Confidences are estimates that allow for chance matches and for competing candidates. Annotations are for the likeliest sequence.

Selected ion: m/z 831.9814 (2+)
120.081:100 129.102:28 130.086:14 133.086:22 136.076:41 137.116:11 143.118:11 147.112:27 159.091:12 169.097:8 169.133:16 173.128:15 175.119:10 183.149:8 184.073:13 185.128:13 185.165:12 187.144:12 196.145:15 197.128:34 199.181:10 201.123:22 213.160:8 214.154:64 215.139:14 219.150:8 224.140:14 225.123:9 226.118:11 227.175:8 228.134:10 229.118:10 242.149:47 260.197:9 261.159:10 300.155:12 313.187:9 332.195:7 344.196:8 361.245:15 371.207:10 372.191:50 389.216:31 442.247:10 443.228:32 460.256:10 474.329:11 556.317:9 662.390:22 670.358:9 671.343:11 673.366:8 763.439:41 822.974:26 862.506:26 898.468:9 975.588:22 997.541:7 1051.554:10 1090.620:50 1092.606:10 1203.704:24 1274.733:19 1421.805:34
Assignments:
- 147.112: y1 +K
- 260.197: y2 +I
- 361.245: y3 +T
- 474.329: y4 +L
- 662.390: y6 +GM
- 763.439: y7 +T
- 862.506: y8 +V
- 975.588: y9 +L
- 1090.620: y10 +D
- 1203.704: y11 +L
- 1274.733: y12 +A
- 1421.805: y13 +F
- 242.149: b2 +QL
- 389.216: b3 +F
- 460.256: b4 +A
- 129.102: y1-H2O
- 130.086: y1-NH3
- 224.140: b2-H2O
- 225.123: b2-NH3
- 371.207: b3-H2O
- 372.191: b3-NH3
- 442.247: b4-H2O
- 443.228: b4-NH3
- 556.317: b5-NH3
- 670.358: b6-H2O
- 671.343: b6-NH3
- 214.154: a2
- 822.974: parent-H2O++
- 173.128: int VT-CO
- 185.128: int AL
- 185.165: int LV-CO
- 187.144: int LT-CO
- 197.128: int LT-H2O
- 201.123: int VT
- 213.160: int LV
- 215.139: int LT
- 229.118: int LD
- 261.159: int LF
- 300.155: int ALD
- 332.195: int LFA
- 120.081: immonium F
Rank 1: QLFALDLVTGMLTIK - almost certain
Monoisotopic mass: 1661.9426 Da
Explained intensity: 78%
Backbone bonds with an ion: 12 of 14
Measured neutral mass: 1661.948 Da

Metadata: Sampled organism(s): Homo sapiens. Sample conditions: material: cells. For digestion, trypsin was used. MS2 fragmentation method: HCD.